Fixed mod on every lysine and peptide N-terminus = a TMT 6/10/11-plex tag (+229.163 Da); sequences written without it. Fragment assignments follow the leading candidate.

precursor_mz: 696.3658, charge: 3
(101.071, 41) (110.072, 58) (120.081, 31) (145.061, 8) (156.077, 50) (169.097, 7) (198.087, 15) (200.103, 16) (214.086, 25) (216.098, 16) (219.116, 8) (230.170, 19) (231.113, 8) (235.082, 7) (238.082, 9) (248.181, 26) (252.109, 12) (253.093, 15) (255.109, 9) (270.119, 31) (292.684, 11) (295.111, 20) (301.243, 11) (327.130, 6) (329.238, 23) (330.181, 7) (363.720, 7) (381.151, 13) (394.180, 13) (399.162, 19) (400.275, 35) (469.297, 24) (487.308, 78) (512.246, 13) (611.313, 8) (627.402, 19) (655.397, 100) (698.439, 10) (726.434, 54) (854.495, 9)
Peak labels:
156.08: y1 +H
270.12: y2 +N
399.16: y3 +E
512.25: y4 +I
611.31: y5 +V
329.24: b1 +V
400.28: b2 +A
487.31: b3 +S
655.40: b5 +PA
726.43: b6 +A
854.50: b7 +Q
252.11: y2-H2O
253.09: y2-NH3
381.15: y3-H2O
469.30: b3-H2O
301.24: a1
627.40: a5
698.44: a6
145.06: int SG
169.10: int PA
198.09: int QS-H2O
200.10: int AQ
216.10: int QS
295.11: int FM(+15.99)
394.18: int FM(+15.99)V
101.07: Imm-Q
110.07: Imm-H
120.08: Imm-F
230.17: whole tag
Leading candidate: VASPAAQSGAIFM(+15.99)VIENH
P(correct): 0.99
Theoretical neutral mass: 2086.0720 Da | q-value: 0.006 | Protein's organism: Cereibacter sphaeroides

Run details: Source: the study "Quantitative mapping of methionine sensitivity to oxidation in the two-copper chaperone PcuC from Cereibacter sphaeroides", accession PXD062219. Sampled organism(s): Cereibacter sphaeroides. The sample: material: purified recombinant protein (PcuC). The proteins had been digested by trypsin. Instrument = Q Exactive.